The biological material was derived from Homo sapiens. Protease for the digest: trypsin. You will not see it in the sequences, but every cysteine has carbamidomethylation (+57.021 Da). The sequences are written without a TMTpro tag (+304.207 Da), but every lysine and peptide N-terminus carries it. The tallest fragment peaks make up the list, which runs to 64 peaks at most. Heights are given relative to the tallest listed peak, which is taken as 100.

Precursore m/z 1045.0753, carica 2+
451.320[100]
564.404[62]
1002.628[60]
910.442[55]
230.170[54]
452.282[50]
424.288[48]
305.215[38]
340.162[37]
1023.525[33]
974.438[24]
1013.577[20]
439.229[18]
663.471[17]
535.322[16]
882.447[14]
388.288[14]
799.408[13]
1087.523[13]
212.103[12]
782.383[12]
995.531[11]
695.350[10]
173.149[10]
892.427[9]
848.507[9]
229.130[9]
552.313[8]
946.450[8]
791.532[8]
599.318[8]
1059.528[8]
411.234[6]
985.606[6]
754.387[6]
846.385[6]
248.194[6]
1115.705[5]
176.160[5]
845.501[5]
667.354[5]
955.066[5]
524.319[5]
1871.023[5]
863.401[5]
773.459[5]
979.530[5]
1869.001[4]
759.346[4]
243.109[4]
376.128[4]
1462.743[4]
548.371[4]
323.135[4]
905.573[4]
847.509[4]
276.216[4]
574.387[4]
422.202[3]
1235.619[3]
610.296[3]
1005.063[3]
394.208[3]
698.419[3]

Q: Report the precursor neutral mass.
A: A neutral mass of 2088.136 Da follows from (m/z − 1.00728) × 2.

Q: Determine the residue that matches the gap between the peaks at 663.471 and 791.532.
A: Here the gap is 128.061, a match for glutamine (Q) with its residue mass of 128.059.

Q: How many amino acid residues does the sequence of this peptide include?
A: The peptide has 12 residues.

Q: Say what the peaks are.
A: 451.320 y1 +K, 564.404 y2 +L, 663.471 y3 +V, 791.532 y4 +Q, 905.573 y5 +N, 1002.628 y6 +P, 1115.705 y7 +L, 452.282 b1 +F, 599.318 b2 +M[+15.9949], 759.346 b3 +C, 846.385 b4 +S, 974.438 b5 +Q, 1087.523 b6 +L, 985.606 y6-NH3, 535.322 b2-CH4SO, 695.350 b3-CH4SO, 782.383 b4-CH4SO, 910.442 b5-CH4SO, 1023.525 b6-CH4SO, 424.288 a1, 946.450 a5, 1059.528 a6, 212.103 internal PN, 243.109 internal NQ, 340.162 internal PNQ, 376.128 internal CSQ, 439.229 internal PNQV, 552.313 internal PNQVL, 305.215 tag ion

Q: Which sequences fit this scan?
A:
- FM[+15.9949]CSQLPNQVLK (prob. 99%)

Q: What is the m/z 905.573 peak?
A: Identity of m/z 905.573: y5 - the last 5 residues (NQVLK), charge 1+.

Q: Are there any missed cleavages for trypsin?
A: None present.

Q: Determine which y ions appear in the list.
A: y1, y2, y3, y4, y5, y6 and y7.

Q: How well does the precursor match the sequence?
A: Referenced to the computed m/z of 1045.0751, the error is +0.2 ppm.